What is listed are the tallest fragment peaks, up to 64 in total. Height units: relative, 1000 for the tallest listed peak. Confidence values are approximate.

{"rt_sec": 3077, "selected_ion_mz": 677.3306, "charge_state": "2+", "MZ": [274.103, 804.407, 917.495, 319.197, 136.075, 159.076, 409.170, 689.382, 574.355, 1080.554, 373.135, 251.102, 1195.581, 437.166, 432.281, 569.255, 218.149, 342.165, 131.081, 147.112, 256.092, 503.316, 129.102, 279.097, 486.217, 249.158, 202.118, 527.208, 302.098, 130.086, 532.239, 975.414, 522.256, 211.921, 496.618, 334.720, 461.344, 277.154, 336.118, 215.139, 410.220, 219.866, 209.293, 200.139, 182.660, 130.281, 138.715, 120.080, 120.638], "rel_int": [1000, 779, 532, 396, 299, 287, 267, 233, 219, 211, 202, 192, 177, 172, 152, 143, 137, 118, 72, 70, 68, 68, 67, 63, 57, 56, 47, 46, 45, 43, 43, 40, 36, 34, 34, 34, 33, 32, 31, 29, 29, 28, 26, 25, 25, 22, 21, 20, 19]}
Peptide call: TGDYLDDAAITAK (99%)
Elemental formula: C58H92N14O23
Precursor mass error: +0.5 ppm
Bonds covered: 11 of 12
From protein: BON domain-containing protein (THSYN_18610, A0A2K8UCG9)
Residues: 61-73
Species: Candidatus Thiodictyon
Precursor neutral mass: 1352.647 Da
Residues the ladder does not order: T1-G2
Peak assignments:
  147.112 y1
  218.149 y2
  319.197 y3
  432.281 y4
  503.316 y5
  574.355 y6
  689.382 y7
  804.407 y8
  917.495 y9
  1080.554 y10
  1195.581 y11
  159.076 b2
  274.103 b3
  437.166 b4
  129.102 y1-18
  130.086 y1-17
  200.139 y2-18
  256.092 b3-18
  532.239 b5-18
  131.081 a2
  409.170 a4
  215.139 internal IT
  249.158 internal YL-28
  251.102 internal DY-28
  277.154 internal YL
  279.097 internal DY
  302.098 internal DDA
  336.118 internal GDY
  373.135 internal DDAA
  136.075 immonium Y

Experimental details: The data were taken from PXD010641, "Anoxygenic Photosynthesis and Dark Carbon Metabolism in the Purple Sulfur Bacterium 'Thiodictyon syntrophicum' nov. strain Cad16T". Sample: Candidatus Thiodictyon syntrophicum str. Cad16. Sample details: strain: Cad16T; genome: GCA_002813775.1; material: cells from in situ dialysis bag culture; medium: autotrophic Pfennig's medium II; setting: Lake Cadagno chemocline, in situ. Proteins were subjected to digestion with trypsin. Spectra were recorded on Q Exactive using HCD fragmentation.